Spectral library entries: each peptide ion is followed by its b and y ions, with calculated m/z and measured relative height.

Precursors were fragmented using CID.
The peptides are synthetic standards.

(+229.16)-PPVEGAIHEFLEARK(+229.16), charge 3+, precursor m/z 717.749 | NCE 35
302.211 14 y3++
376.276 57 y1
496.808 43 y6++
515.798 14 b8++
523.344 14 b3
561.329 14 y7++
580.319 43 b9++
603.414 29 y3
629.859 29 y8++
652.387 86 b4
653.853 43 b10++
686.401 100 y9++
709.408 29 b5
750.430 43 y11++
774.917 14 b12++
780.445 14 b6
814.952 43 y12++
888.486 29 b14++
893.529 29 b7
913.012 43 y14++
992.609 14 y6

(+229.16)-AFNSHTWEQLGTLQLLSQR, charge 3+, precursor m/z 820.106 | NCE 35
301.207 3 b1
303.178 2 y2
372.722 2 y6++
390.210 28 y3
393.708 6 b5++
429.264 1 y7++
444.232 34 b6++
448.276 2 b2
479.788 1 y8++
503.294 22 y4
537.272 16 b7++
562.319 8 b3
564.840 3 y10++
601.793 55 b8++
616.378 19 y5
628.870 4 y11++
649.351 16 b4
665.823 87 b9++
693.391 4 y12++
722.365 73 b10++
744.436 38 y6
750.875 40 b11++
786.410 30 b5
801.399 26 b12++
836.954 3 y14++
857.520 29 y7
887.457 13 b6
921.970 44 b14++
949.000 2 y16++
958.568 25 y8
978.512 60 b15++
1015.589 100 y9
1035.055 69 b16++
1073.537 6 b7
1078.571 7 b17++
1079.556 3 y18++
1128.674 26 y10
1142.600 16 b18++
1202.579 5 b8
1256.732 16 y11
1330.638 3 b9
1385.775 10 y12
1443.722 2 b10
1571.854 4 y13
1672.902 2 y14

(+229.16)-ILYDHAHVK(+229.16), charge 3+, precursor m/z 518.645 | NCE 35
306.705 57 y3++
342.224 33 y4++
343.254 6 b1
376.276 97 y1
410.753 63 y5++
436.247 76 b5++
456.338 7 b2
468.267 4 y6++
471.766 24 b6++
475.344 100 y2
540.295 36 b7++
549.798 3 y7++
589.830 37 b8++
606.340 7 y8++
612.403 71 y3
619.402 5 b3
683.440 13 y4
734.429 97 b4
820.499 1 y5
871.488 19 b5
942.525 31 b6

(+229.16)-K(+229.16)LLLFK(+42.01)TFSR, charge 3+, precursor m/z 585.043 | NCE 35
175.119 3 y1
262.151 2 y2
294.218 32 b1++
340.690 1 y5++
350.760 42 b2++
407.302 100 b3++
409.219 6 y3
414.224 5 y6++
463.844 65 b4++
470.766 3 y7++
510.267 16 y4
527.308 5 y8++
537.378 20 b5++
587.428 1 b1
622.431 44 b6++
672.955 45 b7++
680.373 17 y5
700.512 3 b2
746.489 8 b8++
790.005 19 b9++
813.596 9 b3
827.441 35 y6
926.680 6 b4
940.525 38 y7
1053.609 11 y8
1073.749 3 b5
1166.693 9 y9